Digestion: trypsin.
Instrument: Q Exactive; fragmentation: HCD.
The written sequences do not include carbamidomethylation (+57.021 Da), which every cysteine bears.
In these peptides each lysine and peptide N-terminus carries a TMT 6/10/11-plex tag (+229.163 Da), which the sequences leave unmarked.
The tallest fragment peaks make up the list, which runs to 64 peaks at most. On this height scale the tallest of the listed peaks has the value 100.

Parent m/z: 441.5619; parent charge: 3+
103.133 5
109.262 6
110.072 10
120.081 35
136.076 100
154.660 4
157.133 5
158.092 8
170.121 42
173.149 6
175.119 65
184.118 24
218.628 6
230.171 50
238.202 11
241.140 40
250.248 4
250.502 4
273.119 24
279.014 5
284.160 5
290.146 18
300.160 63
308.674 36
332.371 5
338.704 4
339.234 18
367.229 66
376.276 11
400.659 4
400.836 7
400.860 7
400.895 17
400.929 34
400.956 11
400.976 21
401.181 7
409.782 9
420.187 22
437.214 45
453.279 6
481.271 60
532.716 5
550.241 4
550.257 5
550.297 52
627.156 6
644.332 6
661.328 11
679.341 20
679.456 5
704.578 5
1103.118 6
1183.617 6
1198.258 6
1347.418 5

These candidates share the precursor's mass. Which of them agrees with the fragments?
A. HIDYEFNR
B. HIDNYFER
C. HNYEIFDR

Choice C (HNYEIFDR).

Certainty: 99%
Peaks accounted for: 175.12 y1 +R; 290.15 y2 +D; 437.21 y3 +F; 550.30 y4 +I; 679.34 y5 +E; 367.23 b1 +H; 184.12 b1++; 481.27 b2 +N; 241.14 b2++; 644.33 b3 +Y; 158.09 y1-NH3; 273.12 y2-NH3; 420.19 y3-NH3; 661.33 y5-H2O; 339.23 a1; 453.28 a2; 110.07 immonium H; 120.08 immonium F; 136.08 immonium Y; 230.17 intact tag